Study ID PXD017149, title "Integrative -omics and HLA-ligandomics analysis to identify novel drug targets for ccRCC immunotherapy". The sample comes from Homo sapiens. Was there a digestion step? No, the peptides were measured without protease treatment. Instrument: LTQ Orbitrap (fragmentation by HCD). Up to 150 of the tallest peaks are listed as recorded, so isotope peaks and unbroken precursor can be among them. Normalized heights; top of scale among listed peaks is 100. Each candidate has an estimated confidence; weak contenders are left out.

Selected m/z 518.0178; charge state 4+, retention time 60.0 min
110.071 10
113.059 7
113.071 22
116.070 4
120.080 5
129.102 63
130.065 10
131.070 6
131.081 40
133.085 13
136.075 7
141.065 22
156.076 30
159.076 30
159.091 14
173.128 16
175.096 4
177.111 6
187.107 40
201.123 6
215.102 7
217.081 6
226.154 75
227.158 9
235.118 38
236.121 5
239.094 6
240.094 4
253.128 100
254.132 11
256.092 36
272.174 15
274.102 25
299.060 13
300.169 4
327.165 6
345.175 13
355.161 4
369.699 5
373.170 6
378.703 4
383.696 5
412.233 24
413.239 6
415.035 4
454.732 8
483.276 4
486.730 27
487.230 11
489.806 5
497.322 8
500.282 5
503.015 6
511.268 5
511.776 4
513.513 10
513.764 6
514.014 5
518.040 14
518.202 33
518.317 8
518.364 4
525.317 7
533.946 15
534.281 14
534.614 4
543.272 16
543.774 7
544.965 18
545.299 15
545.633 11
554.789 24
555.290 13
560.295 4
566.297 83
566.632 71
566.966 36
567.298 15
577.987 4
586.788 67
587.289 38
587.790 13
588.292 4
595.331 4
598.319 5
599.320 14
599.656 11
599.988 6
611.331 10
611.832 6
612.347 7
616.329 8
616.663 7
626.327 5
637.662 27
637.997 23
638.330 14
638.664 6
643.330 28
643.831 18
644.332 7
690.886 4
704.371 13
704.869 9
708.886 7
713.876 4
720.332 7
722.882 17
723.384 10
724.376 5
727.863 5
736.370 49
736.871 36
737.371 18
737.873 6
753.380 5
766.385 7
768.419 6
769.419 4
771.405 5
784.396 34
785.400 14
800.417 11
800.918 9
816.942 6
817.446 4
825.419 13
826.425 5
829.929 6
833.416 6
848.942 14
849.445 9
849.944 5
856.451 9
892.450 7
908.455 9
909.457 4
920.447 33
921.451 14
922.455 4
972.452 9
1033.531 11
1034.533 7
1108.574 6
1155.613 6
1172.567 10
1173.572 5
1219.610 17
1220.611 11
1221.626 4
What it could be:
1. GTDVPKWISIM(ox)TERSVPH [almost certain, 99%]
PTMs: oxidation on M11 | Elemental formula: C91H145N25O28S | Monoisotopic mass: 2068.0412 Da | Precursor error: +0.5 ppm | Bonds covered: 14 of 17 | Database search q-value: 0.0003 | Stretches of unproven order: G1-T2, R14-V16
Explained peaks: y1 = 156.076; y2 = 253.128; y5 = 595.331; y6 = 724.376; y7 = 825.419; y8 = 972.452; y8^2 = 486.730; y9^2 = 543.272; y10 = 1172.567; y10^2 = 586.788; y11^2 = 643.330; y12^2 = 736.370; y13^2 = 800.417; y13^3 = 533.946; y14^2 = 848.942; y14^3 = 566.297; y15^3 = 599.320; y16^3 = 637.662; b2 = 159.076; b3 = 274.102; b4 = 373.170; b6 = 598.319; b7 = 784.396; y2-H2O = 235.118; y8-CH4SO = 908.455; y8-CH4SO^2 = 454.732; y10-CH4SO = 1108.574; y10-CH4SO^2 = 554.789; y11-CH4SO^2 = 611.331; y12-CH4SO^2 = 704.371; y12-NH3^2 = 727.863; y13-CH4SO^2 = 768.419; y14-CH4SO^2 = 816.942; b2-H2O = 141.065; b3-H2O = 256.092; b4-H2O = 355.161; b7-H2O = 766.385; b7-H2O^2 = 383.696; a2 = 131.081; a4 = 345.175; precursor-H2O^4 = 513.513; precursor-NH3^4 = 513.764; internal IS-CO = 173.128; internal SV = 187.107; internal IS = 201.123; internal DV = 215.102; internal TD = 217.081; internal PK = 226.154; internal WI-CO = 272.174; internal WI = 300.169; internal PKW = 412.233; internal WISI = 500.282; internal PKWI = 525.317; internal PKWIS = 612.347; H immonium = 110.071; W immonium = 159.091; internal PK iso1 = 227.158; y2-H2O iso1 = 236.121; y2 iso1 = 254.132; internal PKW iso1 = 413.239; y8^2 iso1 = 487.230; precursor-NH3^4 iso1 = 514.014; y13^3 iso1 = 534.281; y13^3 iso2 = 534.614; y9^2 iso1 = 543.774; y10-CH4SO^2 iso1 = 555.290; y14^3 iso1 = 566.632; y14^3 iso2 = 566.966; y14^3 iso3 = 567.298; y10^2 iso1 = 587.289; y10^2 iso2 = 587.790; y10^2 iso3 = 588.292; y15^3 iso1 = 599.656; y15^3 iso2 = 599.988; y11-CH4SO^2 iso1 = 611.832; y16^3 iso1 = 637.997; y16^3 iso2 = 638.330; y16^3 iso3 = 638.664; y11^2 iso1 = 643.831; y11^2 iso2 = 644.332; y12-CH4SO^2 iso1 = 704.869; y12^2 iso1 = 736.871; y12^2 iso2 = 737.371; y12^2 iso3 = 737.873; b7 iso1 = 785.400; y13^2 iso1 = 800.918; y14-CH4SO^2 iso1 = 817.446; y7 iso1 = 826.425; y14^2 iso1 = 849.445; y14^2 iso2 = 849.944; y8-CH4SO iso1 = 909.457; y10 iso1 = 1173.572